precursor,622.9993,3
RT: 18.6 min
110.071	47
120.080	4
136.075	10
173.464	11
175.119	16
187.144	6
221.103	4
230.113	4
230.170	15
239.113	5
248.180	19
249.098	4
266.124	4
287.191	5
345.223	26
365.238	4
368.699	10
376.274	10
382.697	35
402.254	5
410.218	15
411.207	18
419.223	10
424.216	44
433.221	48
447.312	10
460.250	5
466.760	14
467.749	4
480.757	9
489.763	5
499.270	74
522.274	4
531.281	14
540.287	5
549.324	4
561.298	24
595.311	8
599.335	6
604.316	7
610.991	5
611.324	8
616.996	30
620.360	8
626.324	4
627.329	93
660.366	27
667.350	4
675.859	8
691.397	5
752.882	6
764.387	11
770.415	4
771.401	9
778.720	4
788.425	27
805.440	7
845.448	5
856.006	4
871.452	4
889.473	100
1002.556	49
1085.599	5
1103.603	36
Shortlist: {"[TMT6plex]-GPN[Deamidated]QHTITQVTDAVR": "98%"}
PTMs: a TMT 6/10/11-plex tag on the N-terminus and deamidation on N3
Chemical formula: C76[13C]4H132N23[15N]O27
Theoretical neutral mass: 1865.9798 Da
Precursor mass error: -2.0 ppm
Backbone bonds with an ion: 12 of 14
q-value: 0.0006
Source protein: T-complex protein 1 subunit zeta (CTHT_0019120, G0S2Z9)
Protein positions: 379-393
Taxon: Chaetomium thermophilum
Observed mass: 1865.976 Da
Peaks accounted for: 889.473 -> y8; 627.329 -> b4; 499.270 -> b3; 1002.556 -> y9; 433.221 -> b6^2; 110.071 -> immonium H; 424.216 -> b6-H2O^2; 1103.603 -> y10; 382.697 -> b5^2; 616.996 -> p-H2O^3; 660.366 -> y6; 788.425 -> y7; 345.223 -> y3; 561.298 -> y5; 175.119 -> y1; 230.170 -> cleaved tag; 531.281 -> b8-H2O^2; 764.387 -> b5; 480.757 -> b7-H2O^2; 771.401 -> y7-NH3; 675.859 -> y12-H2O^2; 595.311 -> b9-H2O^2; 604.316 -> b9^2; 599.335 -> a4; 752.882 -> b12-H2O^2; 239.113 -> int(HT); 460.250 -> y4; 1085.599 -> y10-H2O; 489.763 -> b7^2; 540.287 -> b8^2; 287.191 -> b1; 221.103 -> int(HT-H2O); 230.113 -> int(TQ); 266.124 -> int(QH); 770.415 -> y7-H2O

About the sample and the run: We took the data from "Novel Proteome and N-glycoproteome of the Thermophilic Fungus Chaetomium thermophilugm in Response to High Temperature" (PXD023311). The sample analysed here came from Thermochaetoides thermophila. Conditions of this sample: strain: CGMCC 3.17990; material: mycelium; medium: CCM medium; time: 3 days growth; temperature: 30, 50 and 55 °C mixed in one TMT set; fraction: 16. Proteins were proteolysed with trypsin. The mass spectrometer used was Q Exactive Plus, with HCD as the fragmentation method.